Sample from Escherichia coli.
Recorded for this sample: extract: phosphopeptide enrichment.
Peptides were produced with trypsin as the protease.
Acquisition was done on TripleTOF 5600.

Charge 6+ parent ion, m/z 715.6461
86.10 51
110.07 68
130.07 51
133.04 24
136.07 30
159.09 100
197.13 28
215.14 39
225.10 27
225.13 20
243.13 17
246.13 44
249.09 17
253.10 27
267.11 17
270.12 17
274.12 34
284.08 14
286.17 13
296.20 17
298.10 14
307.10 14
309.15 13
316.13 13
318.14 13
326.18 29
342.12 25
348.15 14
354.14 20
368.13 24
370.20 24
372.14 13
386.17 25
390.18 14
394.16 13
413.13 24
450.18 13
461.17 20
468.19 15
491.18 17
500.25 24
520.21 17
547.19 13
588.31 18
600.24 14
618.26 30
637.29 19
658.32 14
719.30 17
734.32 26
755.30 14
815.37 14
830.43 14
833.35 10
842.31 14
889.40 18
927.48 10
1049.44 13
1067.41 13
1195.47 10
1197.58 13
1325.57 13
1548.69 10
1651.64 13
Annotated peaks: immonium W (159.09), immonium H (110.07), immonium L/I (86.10), a2 (215.14), b3-H2O (326.18), y6-H2O (734.32), y4 (500.25), b2-H2O (225.13), y5 (637.29), y7 (889.40), y8 (1049.44), b10 (1197.58), y10 (1325.57), y9-NH3 (1195.47), b8-H2O (927.48)
Ranking:
1. ELTVHHIDHDHTNNPEDGSNWELLC[Carbamidomethyl]LYC[Carbamidomethyl]HDHEHSK (confidence 60%)
2. something unlisted (confidence 40%)
Measured neutral mass: 4287.833 Da